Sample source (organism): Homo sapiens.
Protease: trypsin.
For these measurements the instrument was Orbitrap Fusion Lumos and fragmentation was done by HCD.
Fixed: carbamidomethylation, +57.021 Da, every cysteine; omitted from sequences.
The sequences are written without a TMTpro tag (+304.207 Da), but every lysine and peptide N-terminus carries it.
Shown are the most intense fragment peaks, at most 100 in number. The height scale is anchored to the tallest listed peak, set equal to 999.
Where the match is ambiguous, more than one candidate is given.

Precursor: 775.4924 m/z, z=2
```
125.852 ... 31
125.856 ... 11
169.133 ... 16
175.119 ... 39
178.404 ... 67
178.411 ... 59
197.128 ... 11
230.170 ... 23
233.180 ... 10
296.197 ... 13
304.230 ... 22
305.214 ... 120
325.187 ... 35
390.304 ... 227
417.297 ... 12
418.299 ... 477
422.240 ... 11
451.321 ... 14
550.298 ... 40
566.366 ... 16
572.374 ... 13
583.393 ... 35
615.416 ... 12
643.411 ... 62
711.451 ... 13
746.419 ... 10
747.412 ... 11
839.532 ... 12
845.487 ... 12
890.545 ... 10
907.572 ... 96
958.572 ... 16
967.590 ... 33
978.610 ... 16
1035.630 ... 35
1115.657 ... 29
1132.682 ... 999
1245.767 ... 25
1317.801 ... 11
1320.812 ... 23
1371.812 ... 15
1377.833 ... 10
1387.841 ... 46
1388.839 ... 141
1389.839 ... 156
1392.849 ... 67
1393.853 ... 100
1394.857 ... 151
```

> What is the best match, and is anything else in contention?
IPGAPVQPVVLR
Conf.: 99%

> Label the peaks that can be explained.
1132.682 y11 | 418.299 b1 | 390.304 a1 | 305.214 intact tag | 907.572 y8 | 643.411 b4 | 550.298 internal PGAPVQ | 175.119 y1 | 1035.630 y10 | 325.187 internal PVQ | 583.393 y5 | 967.590 b7 | 1115.657 y11-NH3 | 978.610 y9 | 169.133 internal PV-CO | 566.366 y5-NH3 | 711.451 y6 | 572.374 b3 | 296.197 internal PVV | 839.532 b6 | 615.416 a4 | 197.128 internal PV | 422.240 internal PVQP | 890.545 y8-NH3

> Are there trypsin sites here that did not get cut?
No missed cleavages.

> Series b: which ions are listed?
b1, b3, b4, b6 and b7.